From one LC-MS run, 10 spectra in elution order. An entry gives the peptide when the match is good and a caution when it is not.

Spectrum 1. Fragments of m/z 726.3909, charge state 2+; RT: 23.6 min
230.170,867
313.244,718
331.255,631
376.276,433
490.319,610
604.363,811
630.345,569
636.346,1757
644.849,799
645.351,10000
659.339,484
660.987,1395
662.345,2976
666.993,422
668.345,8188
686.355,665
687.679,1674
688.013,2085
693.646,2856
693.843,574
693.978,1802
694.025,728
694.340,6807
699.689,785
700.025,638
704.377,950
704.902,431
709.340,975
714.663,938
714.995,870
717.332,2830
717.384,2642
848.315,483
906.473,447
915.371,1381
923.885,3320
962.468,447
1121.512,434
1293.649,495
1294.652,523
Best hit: [TMT6plex]-NTTTGEENK[TMT6plex]
Probability correct: 90%
Close rivals: none in contention
Matched intensity: 10%
What each peak is:
mz,ion
376.276,y1+
490.319,y2+
906.473,y6+
704.377,b5+
962.468,b7+
717.384,precursor-H2O++
230.170,whole tag

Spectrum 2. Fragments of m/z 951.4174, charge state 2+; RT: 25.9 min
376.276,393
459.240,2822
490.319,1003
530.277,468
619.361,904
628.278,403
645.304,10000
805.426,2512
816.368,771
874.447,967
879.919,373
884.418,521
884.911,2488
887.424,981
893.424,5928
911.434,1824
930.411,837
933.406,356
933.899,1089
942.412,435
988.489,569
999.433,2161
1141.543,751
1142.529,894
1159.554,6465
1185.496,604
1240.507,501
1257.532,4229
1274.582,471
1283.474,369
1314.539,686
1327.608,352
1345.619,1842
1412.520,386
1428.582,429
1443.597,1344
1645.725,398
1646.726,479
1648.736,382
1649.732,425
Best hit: [TMT6plex]-NDADGNNS[Phospho]GEENK[TMT6plex]
Probability correct: 99%
Close rivals: none in contention
Matched intensity: 71%
What each peak is:
mz,ion
376.276,y1+
490.319,y2+
619.361,y3+
805.426,y5+
1257.532,y9+
1443.597,y11+
459.240,b2+
530.277,b3+
645.304,b4+
816.368,b6+
930.411,b7+
1283.474,b10+
1412.520,b11+
874.447,y6-H3PO4+
988.489,y7-H3PO4+
1159.554,y9-H3PO4+
1240.507,y9-NH3+
1274.582,y10-H3PO4+
1345.619,y11-H3PO4+
628.278,b4-NH3+
999.433,b8-H3PO4+
1185.496,b10-H3PO4+
1314.539,b11-H3PO4+
1428.582,b12-H3PO4+
942.412,precursor-H2O++

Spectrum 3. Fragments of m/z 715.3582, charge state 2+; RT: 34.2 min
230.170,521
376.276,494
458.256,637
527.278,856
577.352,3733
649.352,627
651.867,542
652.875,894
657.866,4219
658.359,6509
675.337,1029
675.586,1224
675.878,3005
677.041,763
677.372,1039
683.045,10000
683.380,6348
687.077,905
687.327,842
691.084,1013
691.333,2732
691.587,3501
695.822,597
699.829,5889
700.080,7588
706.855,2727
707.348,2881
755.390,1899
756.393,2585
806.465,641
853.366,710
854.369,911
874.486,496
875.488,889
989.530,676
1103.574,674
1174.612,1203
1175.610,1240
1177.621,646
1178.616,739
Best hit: [TMT6plex]-NNS[Phospho]LDSNK[TMT6plex]
Probability correct: 90%
Close rivals: none in contention
Matched intensity: 14%
What each peak is:
mz,ion
376.276,y1+
577.352,y3+
458.256,b2+
853.366,b5+
874.486,y6-H3PO4+
527.278,b3-H3PO4+
755.390,b5-H3PO4+
706.855,precursor-NH3++
230.170,whole tag

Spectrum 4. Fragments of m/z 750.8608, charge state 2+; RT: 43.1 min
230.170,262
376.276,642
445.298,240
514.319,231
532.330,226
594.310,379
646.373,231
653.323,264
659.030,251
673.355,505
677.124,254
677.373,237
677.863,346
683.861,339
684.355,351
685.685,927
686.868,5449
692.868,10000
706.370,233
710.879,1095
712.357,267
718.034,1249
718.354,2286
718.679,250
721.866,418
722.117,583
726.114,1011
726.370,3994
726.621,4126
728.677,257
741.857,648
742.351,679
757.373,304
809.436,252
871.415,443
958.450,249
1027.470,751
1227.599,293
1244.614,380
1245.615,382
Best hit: [TMT6plex]-SNYYNSS[Phospho]K[TMT6plex]
Probability correct: 85%
Close rivals: none in contention
Matched intensity: 13%
What each peak is:
mz,ion
376.276,y1+
594.310,b3+
757.373,b4+
871.415,b5+
958.450,b6+
445.298,y2-H3PO4+
532.330,y3-H3PO4+
646.373,y4-H3PO4+
809.436,y5-H3PO4+
1027.470,b7-H3PO4+
741.857,precursor-H2O++
742.351,precursor-NH3++
230.170,whole tag

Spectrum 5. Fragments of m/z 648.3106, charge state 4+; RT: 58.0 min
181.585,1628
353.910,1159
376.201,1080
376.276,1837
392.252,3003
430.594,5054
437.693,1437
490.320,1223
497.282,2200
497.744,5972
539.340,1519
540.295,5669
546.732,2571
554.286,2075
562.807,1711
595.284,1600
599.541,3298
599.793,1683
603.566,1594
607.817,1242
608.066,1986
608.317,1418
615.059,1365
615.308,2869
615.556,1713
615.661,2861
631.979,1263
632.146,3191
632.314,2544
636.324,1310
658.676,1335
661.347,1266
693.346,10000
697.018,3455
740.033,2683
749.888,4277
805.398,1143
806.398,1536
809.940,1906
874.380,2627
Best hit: [TMT6plex]-HS[Phospho]LSDNEINM[Oxidation]YEYHRK[TMT6plex]
Probability correct: 50%
Close rivals: [TMT6plex]-HSLS[Phospho]DNEINM[Oxidation]YEYHRK[TMT6plex] (40%)
What each peak is, taking the likeliest candidate:
mz,ion
376.276,y1+
562.807,y6++
636.324,y7++
693.346,y8++
749.888,y9++
546.732,b7++
661.347,y8-CH4SO++
805.398,y10-H2O++
376.201,b5-H3PO4++
497.744,b7-H3PO4++
554.286,b8-H3PO4++
632.314,precursor-CH4SO++++

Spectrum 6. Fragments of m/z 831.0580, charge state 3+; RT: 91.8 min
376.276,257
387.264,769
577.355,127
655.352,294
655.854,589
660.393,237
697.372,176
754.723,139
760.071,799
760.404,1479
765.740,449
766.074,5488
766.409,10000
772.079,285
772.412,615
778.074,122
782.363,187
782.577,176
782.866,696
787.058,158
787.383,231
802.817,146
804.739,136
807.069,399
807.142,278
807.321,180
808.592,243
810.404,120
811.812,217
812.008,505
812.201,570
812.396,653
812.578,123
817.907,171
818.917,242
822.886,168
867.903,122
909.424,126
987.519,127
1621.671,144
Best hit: [TMT6plex]-SFIT[Phospho]NET[Phospho]YEEDQRIK[TMT6plex]
Probability correct: 85%
Close rivals: none in contention
Matched intensity: 6%
What each peak is:
mz,ion
376.276,y1+
387.264,y4++
655.352,y8++
577.355,b3+
660.393,b4-H3PO4+

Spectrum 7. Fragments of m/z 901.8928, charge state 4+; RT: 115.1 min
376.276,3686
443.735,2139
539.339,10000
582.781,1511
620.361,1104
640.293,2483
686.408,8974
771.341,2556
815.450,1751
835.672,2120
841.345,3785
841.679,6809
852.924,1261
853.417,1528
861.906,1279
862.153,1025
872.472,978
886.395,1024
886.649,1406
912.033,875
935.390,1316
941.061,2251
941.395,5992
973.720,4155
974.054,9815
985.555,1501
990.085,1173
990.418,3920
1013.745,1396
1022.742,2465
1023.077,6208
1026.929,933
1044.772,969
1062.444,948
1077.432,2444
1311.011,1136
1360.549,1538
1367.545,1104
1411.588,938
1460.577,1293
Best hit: [TMT6plex]-IYNHEYDDFDEDEHAS[Phospho]TNDLGEFYK[TMT6plex]
Probability correct: 70%
Close rivals: [TMT6plex]-IYNHEYDDFDEDEHAST[Phospho]NDLGEFYK[TMT6plex] (25%)
What each peak is, taking the likeliest candidate:
mz,ion
376.276,y1+
539.339,y2+
686.408,y3+
815.450,y4+
872.472,y5+
985.555,y6+
620.361,b3+
443.735,b5++
582.781,b7++
640.293,b8++
771.341,b10++
973.720,b22+++
1022.742,b23+++
974.054,b22+++ iso1
1023.077,b23+++ iso1

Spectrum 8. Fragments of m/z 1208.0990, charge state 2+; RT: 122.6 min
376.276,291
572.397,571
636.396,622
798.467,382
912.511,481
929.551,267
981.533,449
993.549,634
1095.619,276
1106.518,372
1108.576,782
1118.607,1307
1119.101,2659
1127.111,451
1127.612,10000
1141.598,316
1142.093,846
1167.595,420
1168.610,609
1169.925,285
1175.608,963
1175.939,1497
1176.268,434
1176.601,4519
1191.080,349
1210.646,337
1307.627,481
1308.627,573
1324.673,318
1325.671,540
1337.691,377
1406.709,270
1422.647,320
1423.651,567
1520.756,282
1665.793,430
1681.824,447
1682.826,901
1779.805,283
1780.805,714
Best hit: [TMT6plex]-NINNLNS[Phospho]LDDLEDM[Oxidation]IK[TMT6plex]
Probability correct: 90%
Close rivals: none in contention
Matched intensity: 21%
What each peak is:
mz,ion
376.276,y1+
636.396,y3+
993.549,y6+
1108.576,y7+
798.467,b5+
912.511,b6+
1307.627,b9+
1422.647,b10+
1779.805,b13+
572.397,y3-CH4SO+
929.551,y6-CH4SO+
981.533,b7-H3PO4+
1324.673,b10-H3PO4+
1681.824,b13-H3PO4+
1308.627,b9+ iso1
1682.826,b13-H3PO4+ iso1

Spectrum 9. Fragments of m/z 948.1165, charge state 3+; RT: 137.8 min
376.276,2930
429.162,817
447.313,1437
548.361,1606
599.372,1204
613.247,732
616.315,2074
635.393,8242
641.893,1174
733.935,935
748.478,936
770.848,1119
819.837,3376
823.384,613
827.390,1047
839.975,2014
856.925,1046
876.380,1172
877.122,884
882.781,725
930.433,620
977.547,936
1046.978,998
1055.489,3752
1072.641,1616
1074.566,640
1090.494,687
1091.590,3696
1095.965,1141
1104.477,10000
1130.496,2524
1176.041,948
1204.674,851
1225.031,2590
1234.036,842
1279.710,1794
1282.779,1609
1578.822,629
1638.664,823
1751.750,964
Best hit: [TMT6plex]-LYS[Phospho]DDNIS[Phospho]NNLINDNISTAK[TMT6plex]
Probability correct: 65%
Close rivals: [TMT6plex]-LY[Phospho]SDDNIS[Phospho]NNLINDNISTAK[TMT6plex] (25%)
What each peak is, taking the likeliest candidate:
mz,ion
376.276,y1+
447.313,y2+
548.361,y3+
635.393,y4+
748.478,y5+
977.547,y7+
1091.590,y8+
1204.674,y9+
856.925,y13++
1130.496,b7+
1638.664,b11+
1751.750,b12+
1074.566,y8-NH3+

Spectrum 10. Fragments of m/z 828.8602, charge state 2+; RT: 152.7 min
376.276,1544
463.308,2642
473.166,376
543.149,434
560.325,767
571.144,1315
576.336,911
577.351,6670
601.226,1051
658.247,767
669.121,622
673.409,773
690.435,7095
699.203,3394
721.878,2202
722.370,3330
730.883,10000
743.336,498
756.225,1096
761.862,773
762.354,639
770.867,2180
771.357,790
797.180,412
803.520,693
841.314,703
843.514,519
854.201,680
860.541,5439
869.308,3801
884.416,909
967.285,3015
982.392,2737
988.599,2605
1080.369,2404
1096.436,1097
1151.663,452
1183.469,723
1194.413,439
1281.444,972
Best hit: [Acetyl]-S[Phospho]S[Phospho]EYQGLLNSK[TMT6plex]
Probability correct: 98%
Close rivals: none in contention
Matched intensity: 68%
What each peak is:
mz,ion
376.276,y1+
463.308,y2+
577.351,y3+
690.435,y4+
803.520,y5+
860.541,y6+
988.599,y7+
1151.663,y8+
576.336,y8++
669.121,b4+
797.180,b5+
854.201,b6+
967.285,b7+
1080.369,b8+
1194.413,b9+
1281.444,b10+
560.325,y3-NH3+
673.409,y4-NH3+
843.514,y6-NH3+
571.144,b4-H3PO4+
699.203,b5-H3PO4+
756.225,b6-H3PO4+
869.308,b7-H3PO4+
982.392,b8-H3PO4+
1096.436,b9-H3PO4+
1183.469,b10-H3PO4+

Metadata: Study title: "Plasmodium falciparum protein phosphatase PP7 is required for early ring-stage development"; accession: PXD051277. Source species: Plasmodium falciparum 3D7. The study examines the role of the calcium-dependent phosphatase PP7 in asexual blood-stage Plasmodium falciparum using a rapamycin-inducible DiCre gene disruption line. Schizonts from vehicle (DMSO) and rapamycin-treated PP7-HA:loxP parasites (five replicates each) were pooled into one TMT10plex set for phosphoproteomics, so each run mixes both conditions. Recorded for this sample: strain: 3D7 DiCre PP7-HA:loxP; material: schizonts (saponin-lysed parasite pellet); medium: RPMI 1640 with Albumax II in human erythrocytes; extract: SMOAC phosphopeptide enrichment, basic reversed-phase fractionation; tmt channels: vehicle (DMSO) vs rapamycin-induced PP7 disruption, 5 each; fraction: fraction 4. The digestion used trypsin. For these measurements the instrument was Orbitrap Eclipse and fragmentation was done by CID.